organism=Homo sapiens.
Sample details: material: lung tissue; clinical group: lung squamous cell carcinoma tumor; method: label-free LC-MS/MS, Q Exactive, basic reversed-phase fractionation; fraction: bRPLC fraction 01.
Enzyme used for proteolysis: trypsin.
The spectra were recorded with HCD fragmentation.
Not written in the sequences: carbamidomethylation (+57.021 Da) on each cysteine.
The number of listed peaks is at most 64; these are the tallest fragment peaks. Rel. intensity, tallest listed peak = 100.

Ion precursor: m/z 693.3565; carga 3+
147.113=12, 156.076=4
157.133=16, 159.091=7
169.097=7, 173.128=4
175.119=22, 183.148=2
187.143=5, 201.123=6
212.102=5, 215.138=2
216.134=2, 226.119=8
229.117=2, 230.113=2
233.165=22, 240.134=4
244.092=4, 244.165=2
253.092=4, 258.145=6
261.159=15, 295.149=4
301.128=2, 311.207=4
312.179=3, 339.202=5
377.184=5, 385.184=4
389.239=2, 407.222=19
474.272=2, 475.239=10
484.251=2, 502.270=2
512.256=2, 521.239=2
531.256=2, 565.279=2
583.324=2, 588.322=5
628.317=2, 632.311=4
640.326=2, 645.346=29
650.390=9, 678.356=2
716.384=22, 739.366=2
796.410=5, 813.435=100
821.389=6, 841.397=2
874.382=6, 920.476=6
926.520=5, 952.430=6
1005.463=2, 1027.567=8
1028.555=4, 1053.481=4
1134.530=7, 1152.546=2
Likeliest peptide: IFMEKGDMVTLPAGIYHR
Match probability: 99%
Formula: C94H148N24O25S2 | Theoretical neutral mass: 2077.0489 Da | Precursor mass error: -0.6 ppm | Bonds covered: 13 of 17 | Protein's organism: Homo sapiens | Neutral mass: 2077.048 Da
Assignments:
147.113=12 ?, 156.076=4 ?
157.133=16 ?, 159.091=7 ?
169.097=7 internal-PA, 173.128=4 internal-VT-CO
175.119=22 y1, 183.148=2 ?
187.143=5 internal-TL-CO, 201.123=6 internal-VT
212.102=5 ?, 215.138=2 internal-TL
216.134=2 ?, 226.119=8 internal-PAG
229.117=2 ?, 230.113=2 ?
233.165=22 a2, 240.134=4 internal-EK-H2O
244.092=4 ?, 244.165=2 ?
253.092=4 ?, 258.145=6 internal-EK
261.159=15 b2, 295.149=4 y2-NH3
301.128=2 internal-YH, 311.207=4 ?
312.179=3 y2, 339.202=5 internal-LPAG
377.184=5 ?, 385.184=4 ?
389.239=2 ?, 407.222=19 y7^2
474.272=2 ?, 475.239=10 y3
484.251=2 ?, 502.270=2 ?
512.256=2 ?, 521.239=2 b4
531.256=2 ?, 565.279=2 ?
583.324=2 ?, 588.322=5 y4
628.317=2 y5-NH3, 632.311=4 b5-NH3
640.326=2 ?, 645.346=29 y5
650.390=9 ?, 678.356=2 ?
716.384=22 y6, 739.366=2 ?
796.410=5 y7-NH3, 813.435=100 y7
821.389=6 b7, 841.397=2 ?
874.382=6 ?, 920.476=6 ?
926.520=5 y8, 952.430=6 b8
1005.463=2 ?, 1027.567=8 y9
1028.555=4 ?, 1053.481=4 ?
1134.530=7 b10-H2O, 1152.546=2 b10